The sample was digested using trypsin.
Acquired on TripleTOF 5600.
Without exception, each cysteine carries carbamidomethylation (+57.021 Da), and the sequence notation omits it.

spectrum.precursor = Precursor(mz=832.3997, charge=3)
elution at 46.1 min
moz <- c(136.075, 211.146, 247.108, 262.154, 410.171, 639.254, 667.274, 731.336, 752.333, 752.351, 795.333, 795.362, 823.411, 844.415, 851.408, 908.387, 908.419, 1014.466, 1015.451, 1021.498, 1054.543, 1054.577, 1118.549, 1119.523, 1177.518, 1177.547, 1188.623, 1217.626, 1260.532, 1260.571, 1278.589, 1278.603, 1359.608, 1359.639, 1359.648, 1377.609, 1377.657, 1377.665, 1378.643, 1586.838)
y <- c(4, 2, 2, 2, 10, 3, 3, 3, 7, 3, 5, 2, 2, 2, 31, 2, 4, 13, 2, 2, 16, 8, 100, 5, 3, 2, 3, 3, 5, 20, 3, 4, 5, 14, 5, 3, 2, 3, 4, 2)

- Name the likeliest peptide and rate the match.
  - HGWEELVYYTVPLIQEM[Oxidation]ESR - 99%

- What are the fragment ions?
  y2 262.154, y5 667.274, y6 795.333, y7 908.419, y8 1021.498, y9 1118.549, y10 1217.626, b5 639.254, b6 752.333, b7 851.408, b8 1014.466, b9 1177.518, b10 1278.589, b11 1377.657, y6-CH4SO 731.336, y7-CH4SO 844.415, b10-H2O 1260.571, b11-H2O 1359.639, a7 823.411, int. PL 211.146, Imm-Y 136.075

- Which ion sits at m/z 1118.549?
  The identity of the m/z 1118.549 peak is y9: the last 9 residues (PLIQEMESR), charge 1+.

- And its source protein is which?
  Protein NipSnap homolog 2 (Nipsnap2, O55126), residues 251 to 270.